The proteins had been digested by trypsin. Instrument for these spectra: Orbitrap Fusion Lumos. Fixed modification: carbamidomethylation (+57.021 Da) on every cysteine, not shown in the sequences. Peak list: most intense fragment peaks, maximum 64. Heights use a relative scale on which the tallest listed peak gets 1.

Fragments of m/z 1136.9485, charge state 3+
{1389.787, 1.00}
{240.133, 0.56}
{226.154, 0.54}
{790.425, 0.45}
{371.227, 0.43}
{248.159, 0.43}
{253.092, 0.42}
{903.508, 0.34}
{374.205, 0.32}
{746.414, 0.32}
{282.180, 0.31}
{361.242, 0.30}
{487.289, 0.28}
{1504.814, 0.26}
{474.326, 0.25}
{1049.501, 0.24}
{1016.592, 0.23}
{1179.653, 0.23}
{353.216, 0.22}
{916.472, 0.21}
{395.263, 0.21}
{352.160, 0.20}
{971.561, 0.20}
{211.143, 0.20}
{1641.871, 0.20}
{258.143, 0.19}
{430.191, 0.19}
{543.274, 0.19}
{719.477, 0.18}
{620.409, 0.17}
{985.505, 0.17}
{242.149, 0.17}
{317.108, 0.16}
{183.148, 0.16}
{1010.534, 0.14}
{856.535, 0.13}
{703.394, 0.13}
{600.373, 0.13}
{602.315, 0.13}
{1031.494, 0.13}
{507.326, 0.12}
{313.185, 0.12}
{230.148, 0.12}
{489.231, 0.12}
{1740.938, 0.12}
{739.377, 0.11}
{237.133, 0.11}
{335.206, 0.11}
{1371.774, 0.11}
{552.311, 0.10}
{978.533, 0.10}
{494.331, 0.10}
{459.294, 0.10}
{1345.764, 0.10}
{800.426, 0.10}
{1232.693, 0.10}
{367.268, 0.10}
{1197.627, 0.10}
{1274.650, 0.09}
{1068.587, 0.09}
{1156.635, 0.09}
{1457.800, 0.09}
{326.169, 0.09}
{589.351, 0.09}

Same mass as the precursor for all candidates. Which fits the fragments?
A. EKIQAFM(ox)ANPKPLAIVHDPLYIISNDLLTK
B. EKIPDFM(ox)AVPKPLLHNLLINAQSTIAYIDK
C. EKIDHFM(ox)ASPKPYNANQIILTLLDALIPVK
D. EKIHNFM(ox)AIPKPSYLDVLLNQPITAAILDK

A, which is EKIQAFM(ox)ANPKPLAIVHDPLYIISNDLLTK. Count of matched b and y ions: 18 for A, 2 for B, 2 for C and 3 for D.

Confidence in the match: 99%
Identified fragments:
ion	m/z
int PL-CO	183.148
int PL	211.143
int PK	226.154
a2	230.148
int VH	237.133
b2-H2O	240.133
int IQ	242.149
y2	248.159
int HD	253.092
b2	258.143
int PLA	282.180
int IQA	313.185
int SND	317.108
int DPL	326.169
int VHD	352.160
b3-H2O	353.216
y3	361.242
b3	371.227
int PLY	374.205
int PLAI	395.263
int ISND	430.191
y4	474.326
int PLYI	487.289
int DPLY	489.231
int PLAIV	494.331
int PKPLA	507.326
b5-H2O	552.311
y5	589.351
int PLYII	600.373
int PKPLAI	620.409
y6	703.394
y7	790.425
b7-CH4SO	800.426
y8	903.508
b9-CH4SO	985.505
b18(2+)	1010.534
y9	1016.592
b9-H2O	1031.494
b9	1049.501
y10	1179.653
b11	1274.650
y12-H2O	1371.774
y12	1389.787
y13	1504.814
y14	1641.871
y15	1740.938